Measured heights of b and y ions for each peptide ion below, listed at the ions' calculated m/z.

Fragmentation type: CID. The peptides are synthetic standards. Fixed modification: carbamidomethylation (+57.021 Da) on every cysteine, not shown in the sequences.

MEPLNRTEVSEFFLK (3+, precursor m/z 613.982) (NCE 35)
204.136	1	y3^2+
260.197	1	y2
261.090	7	b2
342.192	1	y5^2+
358.143	1	b3
371.189	1	b6^2+
407.265	1	y3
421.713	1	b7^2+
435.242	1	y7^2+
471.227	1	b4
486.234	1	b8^2+
499.763	1	y8^2+
535.769	1	b9^2+
550.287	1	y9^2+
554.334	1	y4
579.285	1	b10^2+
585.270	1	b5
628.338	1	y10^2+
643.806	1	b11^2+
683.376	1	y5
685.359	2	y11^2+
717.340	1	b12^2+
741.371	1	b6
741.901	2	y12^2+
770.408	1	y6
790.874	100	b13^2+
842.419	1	b7
847.416	1	b14^2+
854.949	4	y14^2+
869.477	1	y7
971.461	1	b8
998.519	1	y8
1070.530	1	b9
1099.567	1	y9
1157.562	1	b10
1286.604	1	b11
1369.711	1	y11
1433.673	1	b12

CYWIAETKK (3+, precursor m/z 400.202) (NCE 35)
138.108	1	y2^2+
147.113	11	y1
188.631	17	y3^2+
253.153	10	y4^2+
275.208	7	y2
288.671	75	y5^2+
324.101	33	b2
345.213	31	y6^2+
376.255	56	y3
438.253	88	y7^2+
505.298	100	y4
510.181	44	b3
519.785	22	y8^2+
526.747	11	b8^2+
576.335	88	y5
623.265	56	b4
689.419	6	y6
694.302	11	b5
823.344	3	b6
875.499	1	y7
924.392	1	b7

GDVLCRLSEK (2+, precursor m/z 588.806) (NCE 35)
173.056	1	b2
272.124	10	b3
276.155	4	y2
351.174	1	b6^2+
363.187	8	y3
385.208	3	b4
396.705	4	y6^2+
407.716	1	b7^2+
451.232	1	b8^2+
453.247	14	y7^2+
476.271	6	y4
502.781	100	y8^2+
515.753	2	b9^2+
545.239	4	b5
560.295	6	y9^2+
632.373	9	y5
701.340	8	b6
792.403	31	y6
814.424	12	b7
901.456	16	b8
905.487	16	y7
1004.556	2	y8
1030.499	33	b9

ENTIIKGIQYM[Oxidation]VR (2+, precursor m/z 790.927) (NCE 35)
244.093	2	b2
274.187	1	y2
345.140	8	b3
350.205	1	b6^2+
413.218	4	y6^2+
421.223	2	y3
435.258	1	b8^2+
458.225	12	b4
499.287	1	b9^2+
505.776	8	y8^2+
562.318	7	y9^2+
571.309	9	b5
584.286	7	y4
618.860	6	y10^2+
654.337	1	b11^2+
669.384	10	y11^2+
699.404	4	b6
712.345	19	y5
726.406	19	y12^2+
756.425	6	b7
825.429	10	y6
869.509	7	b8
882.450	100	y7
997.568	3	b9
1010.545	54	y8
1123.629	33	y9
1160.631	1	b10
1236.713	3	y10
1307.666	1	b11
1337.761	1	y11
1406.735	2	b12
1451.804	1	y12

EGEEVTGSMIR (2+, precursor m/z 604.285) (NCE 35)
175.119	2	y1
187.071	1	b2
282.152	1	y5^2+
288.203	7	y2
316.114	3	b3
332.676	1	y6^2+
382.210	1	y7^2+
419.243	11	y3
445.157	4	b4
446.731	1	y8^2+
506.276	10	y4
511.253	2	y9^2+
539.763	1	y10^2+
544.225	16	b5
563.297	53	y5
645.273	7	b6
664.345	100	y6
702.294	2	b7
763.413	19	y7
789.326	2	b8
892.456	10	y8
920.367	2	b9
1021.498	1	y9
1033.451	4	b10
1078.520	1	y10

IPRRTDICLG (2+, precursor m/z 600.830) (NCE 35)
189.123	1	y2
211.144	1	b2
312.701	1	b5^2+
349.154	5	y3
367.245	1	b3
370.214	100	b6^2+
417.711	1	y7^2+
426.756	11	b7^2+
462.238	4	y4
495.761	5	y8^2+
506.771	15	b8^2+
523.346	5	b4
544.287	11	y9^2+
563.313	10	b9^2+
577.265	1	y5
624.394	1	b5
678.313	1	y6
739.421	9	b6
834.414	4	y7
852.505	1	b7
990.515	1	y8
1012.536	1	b8
1087.568	1	y9
1125.620	1	b9